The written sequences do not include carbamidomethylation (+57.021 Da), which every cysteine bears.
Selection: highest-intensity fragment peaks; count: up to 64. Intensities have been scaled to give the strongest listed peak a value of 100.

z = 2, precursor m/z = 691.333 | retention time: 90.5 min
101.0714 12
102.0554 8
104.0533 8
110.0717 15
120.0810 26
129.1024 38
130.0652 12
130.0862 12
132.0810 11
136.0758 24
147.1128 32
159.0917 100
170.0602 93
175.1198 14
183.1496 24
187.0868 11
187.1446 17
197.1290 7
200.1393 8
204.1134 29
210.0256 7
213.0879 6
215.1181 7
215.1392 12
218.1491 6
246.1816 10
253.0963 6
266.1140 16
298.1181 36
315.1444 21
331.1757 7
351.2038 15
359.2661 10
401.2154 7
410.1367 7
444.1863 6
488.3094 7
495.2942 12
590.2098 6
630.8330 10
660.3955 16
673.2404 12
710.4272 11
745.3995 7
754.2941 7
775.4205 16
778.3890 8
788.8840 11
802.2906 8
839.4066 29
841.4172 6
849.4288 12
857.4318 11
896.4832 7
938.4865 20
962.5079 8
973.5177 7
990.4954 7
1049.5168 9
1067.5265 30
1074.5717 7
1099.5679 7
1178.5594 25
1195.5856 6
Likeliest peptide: WQEYDATELVK
Conf.: firm
Next best: n/a
Elemental formula: C63H92N14O21
Theoretical neutral mass: 1380.6561 Da
Explained intensity: 44%
Bonds covered: 9 of 10
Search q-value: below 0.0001
Observed mass: 1380.651 Da
Annotated peaks: imm(W) (159.0917) | y1-H2O (129.1024) | b2-NH3 (298.1181) | y1 (147.1128) | y9 (1067.5265) | y10-NH3 (1178.5594) | imm(Y) (136.0758) | b2 (315.1444) | y8 (938.4865) | y6 (660.3955) | y7 (775.4205) | y1-NH3 (130.0862) | imm(Q) (101.0714) | y3 (359.2661) | y2 (246.1816) | y9-H2O (1049.5168) | imm(E) (102.0554) | y4 (488.3094) | y10 (1195.5856) | b3 (444.1863)

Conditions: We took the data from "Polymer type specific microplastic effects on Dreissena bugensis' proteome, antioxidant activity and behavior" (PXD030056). The sample is from Dreissena rostriformis bugensis. Recorded for this sample: material: digestive gland. The proteins underwent trypsin digestion. Data were collected on Q Exactive HF-X.